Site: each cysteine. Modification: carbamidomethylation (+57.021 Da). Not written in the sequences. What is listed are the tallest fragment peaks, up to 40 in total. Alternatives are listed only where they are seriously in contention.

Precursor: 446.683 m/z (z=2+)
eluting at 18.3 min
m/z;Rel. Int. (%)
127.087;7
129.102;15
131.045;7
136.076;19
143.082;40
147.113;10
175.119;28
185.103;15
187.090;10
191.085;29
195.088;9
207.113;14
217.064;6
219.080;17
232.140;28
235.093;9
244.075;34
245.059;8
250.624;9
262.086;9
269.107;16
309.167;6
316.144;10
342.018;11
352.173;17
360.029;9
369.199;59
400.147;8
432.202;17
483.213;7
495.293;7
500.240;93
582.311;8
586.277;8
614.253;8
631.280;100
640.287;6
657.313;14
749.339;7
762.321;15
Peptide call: (+43.01)-SMMMHGR (99%)
Formula: C33H57N13O10S3; Matched intensity: 61%; Protein match: Small ribosomal subunit protein uS7 (RPS5, P46782); Protein positions: 75-81; Taxon: Homo sapiens; Observed mass: 891.351 Da; Residues the ladder does not order: none
Ion assignments: 175.12 y1, 232.14 y2, 369.20 y3, 500.24 y4, 250.62 y4 2+, 631.28 y5, 316.14 y5 2+, 762.32 y6, 131.05 b1, 262.09 b2, 352.17 y3-NH3, 483.21 y4-NH3, 614.25 y5-NH3, 244.08 b2-H2O, 195.09 int. HG, 269.11 int. MH, 400.15 int. MMH

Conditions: The sample was taken from Homo sapiens. Recorded for this sample: clinical group: histologically normal; time: adult; material: monocytes; extract: basic reversed-phase peptide fractionation; method: basic reversed-phase fractionation, LTQ Orbitrap Elite; fraction: 21. Fragmentation was carried out by HCD.